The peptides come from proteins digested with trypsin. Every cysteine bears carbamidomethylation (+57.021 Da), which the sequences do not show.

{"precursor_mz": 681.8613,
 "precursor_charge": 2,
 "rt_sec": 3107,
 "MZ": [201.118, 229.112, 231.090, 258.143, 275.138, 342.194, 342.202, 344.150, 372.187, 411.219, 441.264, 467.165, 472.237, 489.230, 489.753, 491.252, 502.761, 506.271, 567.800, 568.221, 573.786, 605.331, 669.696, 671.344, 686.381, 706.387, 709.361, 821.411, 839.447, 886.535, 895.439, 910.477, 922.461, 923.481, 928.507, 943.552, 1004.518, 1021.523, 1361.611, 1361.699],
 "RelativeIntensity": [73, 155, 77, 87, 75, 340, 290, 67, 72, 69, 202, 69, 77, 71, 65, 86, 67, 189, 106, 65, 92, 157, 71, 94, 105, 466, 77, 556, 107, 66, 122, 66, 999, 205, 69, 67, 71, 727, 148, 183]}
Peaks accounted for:
| m/z | ion |
|---|---|
| 506.271 | y4 |
| 605.331 | y5 |
| 706.387 | y6 |
| 821.411 | y7 |
| 922.461 | y8 |
| 1021.523 | y9 |
| 342.202 | b3 |
| 441.264 | b4 |
| 1004.518 | y9-NH3 |
| 502.761 | y9-NH3 2+ |
| 839.447 | b8-H2O |
ID: DLIVTDTVYAPR, very high
Mods: none | Mass error: -8.1 ppm | Bonds covered: 6 of 11 | Precursor neutral mass: 1361.708 Da